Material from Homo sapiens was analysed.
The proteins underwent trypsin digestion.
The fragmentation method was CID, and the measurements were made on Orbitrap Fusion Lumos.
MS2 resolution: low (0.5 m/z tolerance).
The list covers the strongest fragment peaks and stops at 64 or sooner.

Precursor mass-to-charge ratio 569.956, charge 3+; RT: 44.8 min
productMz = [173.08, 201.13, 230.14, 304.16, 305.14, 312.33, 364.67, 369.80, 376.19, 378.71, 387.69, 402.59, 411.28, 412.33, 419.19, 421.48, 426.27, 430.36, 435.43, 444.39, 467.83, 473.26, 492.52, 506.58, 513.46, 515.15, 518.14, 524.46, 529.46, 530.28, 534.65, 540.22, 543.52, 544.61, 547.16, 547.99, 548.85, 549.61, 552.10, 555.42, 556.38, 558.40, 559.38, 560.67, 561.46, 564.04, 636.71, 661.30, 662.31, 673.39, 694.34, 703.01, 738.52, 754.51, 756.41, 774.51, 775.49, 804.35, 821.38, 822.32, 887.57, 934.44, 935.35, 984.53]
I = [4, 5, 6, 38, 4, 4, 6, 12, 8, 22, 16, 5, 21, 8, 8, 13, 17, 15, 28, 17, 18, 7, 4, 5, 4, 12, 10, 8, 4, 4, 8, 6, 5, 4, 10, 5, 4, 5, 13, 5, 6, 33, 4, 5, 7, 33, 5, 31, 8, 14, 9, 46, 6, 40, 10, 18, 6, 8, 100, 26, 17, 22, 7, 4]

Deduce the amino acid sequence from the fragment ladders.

At charge 3+, a precursor m/z of 569.956 gives a neutral mass of 1706.846 Da.

y series, read from the C-terminus, starting from water plus a proton (19.018):
y2 304.16: +285.14 = possibly E + R, or V + W
y3 419.19: +115.03 = D
y4 547.16: +127.97 = Q
y5 661.30: +114.14 = N
y6 821.38: +160.08 = C(+57.02)
y7 934.44: +113.06 = L/I
Spacing between the final y ion and MH+: 773.41 = an unread stretch

Take a proton (1.007) as the start and read the b series from the N-terminus:
b2 201.13: +200.12 = possibly A + E, or L/I + S, or T + V
b3 558.40: +357.27 = K(+229.16)
b4 673.39: +114.99 = D
b5 774.51: +101.12 = T
b6 887.57: +113.06 = L/I

Reading, N- to C-terminus: <gap 200.12>K[+229.1629]DTLC[+57.0215]NQD<gap 285.14> (unresolved stretches are given as masses). Leu and Ile weigh the same, so both are written L.

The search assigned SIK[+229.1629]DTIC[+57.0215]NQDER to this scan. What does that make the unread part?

SI weighs 200.116, for the gap of 200.12.
ER weighs 285.144, for the gap of 285.14.
Whole peptide: calculated 1706.846 Da, measured 1706.846.

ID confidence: 0.99
Peak identities: 304.16 y2 +ER, 419.19 y3 +D, 547.16 y4 +Q, 661.30 y5 +N, 821.38 y6 +C[+57.0215], 411.28 y6^2, 934.44 y7 +I, 467.83 y7^2, 518.14 y8^2 +T, 754.51 y10^2 +K[+229.1629]D, 201.13 b2 +SI, 558.40 b3 +K[+229.1629], 673.39 b4 +D, 774.51 b5 +T, 387.69 b5^2, 887.57 b6 +I, 444.39 b6^2, 524.46 b7^2 +C[+57.0215], 703.01 b10^2 +NQD, 804.35 y6-NH3, 756.41 b5-H2O, 435.43 b6-H2O^2, 173.08 a2, 694.34 b10-NH3^2 or b10-H2O^2, 564.04 parent-H2O^3, 547.99 y4 iso1, 559.38 b3 iso1, 662.31 y5 iso1, 775.49 b5 iso1, 822.32 y6 iso1, 935.35 y7 iso1